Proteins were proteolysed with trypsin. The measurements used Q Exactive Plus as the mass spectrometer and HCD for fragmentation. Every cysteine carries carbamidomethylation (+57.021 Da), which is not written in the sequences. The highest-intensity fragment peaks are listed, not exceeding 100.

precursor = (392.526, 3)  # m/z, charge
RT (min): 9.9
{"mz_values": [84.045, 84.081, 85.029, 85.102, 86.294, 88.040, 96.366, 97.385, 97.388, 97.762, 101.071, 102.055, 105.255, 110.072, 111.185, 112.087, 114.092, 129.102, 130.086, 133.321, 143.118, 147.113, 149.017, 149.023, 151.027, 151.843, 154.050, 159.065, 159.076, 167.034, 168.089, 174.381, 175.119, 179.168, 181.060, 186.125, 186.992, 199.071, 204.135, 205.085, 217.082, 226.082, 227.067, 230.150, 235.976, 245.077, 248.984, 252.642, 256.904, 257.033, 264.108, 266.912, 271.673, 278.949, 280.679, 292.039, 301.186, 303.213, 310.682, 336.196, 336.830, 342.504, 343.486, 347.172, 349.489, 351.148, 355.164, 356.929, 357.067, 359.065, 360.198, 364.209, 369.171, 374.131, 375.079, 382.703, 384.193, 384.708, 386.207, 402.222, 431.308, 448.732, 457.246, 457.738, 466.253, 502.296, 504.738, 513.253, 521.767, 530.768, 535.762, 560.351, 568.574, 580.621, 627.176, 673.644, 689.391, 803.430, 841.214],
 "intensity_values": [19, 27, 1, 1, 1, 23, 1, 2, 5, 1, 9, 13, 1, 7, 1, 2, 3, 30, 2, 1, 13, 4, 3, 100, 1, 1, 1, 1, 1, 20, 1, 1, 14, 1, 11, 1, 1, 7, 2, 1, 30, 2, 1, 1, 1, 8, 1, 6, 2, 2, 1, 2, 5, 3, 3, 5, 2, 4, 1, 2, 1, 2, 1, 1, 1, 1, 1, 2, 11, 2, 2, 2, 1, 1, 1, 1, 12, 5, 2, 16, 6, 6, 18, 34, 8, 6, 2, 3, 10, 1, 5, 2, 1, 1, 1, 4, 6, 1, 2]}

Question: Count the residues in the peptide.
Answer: Residue count: 9.

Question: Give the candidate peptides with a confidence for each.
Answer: DEQNEEKKR (0.99)

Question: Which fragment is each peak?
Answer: 84.045: Imm-E-H2O | 84.081: Imm-K-NH3 | 88.040: a1 | 101.071: Imm-Q | 102.055: Imm-E | 112.087: Imm-R-NH3 | 175.119: y1 | 217.082: a2 | 227.067: b2-H2O | 245.077: b2 | 271.673: y4-H2O 2+ | 280.679: y4 2+ | 303.213: y2 | 336.196: y5-H2O 2+ | 402.222: y6 2+ | 431.308: y3 | 457.246: y7-H2O 2+ | 457.738: y7-NH3 2+ | 466.253: y7 2+ | 521.767: y8-H2O 2+ | 530.768: y8 2+ | 560.351: y4 | 689.391: y5 | 803.430: y6

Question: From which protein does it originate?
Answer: Myosin-10 (MYH10, P35580), residues 1584 to 1592.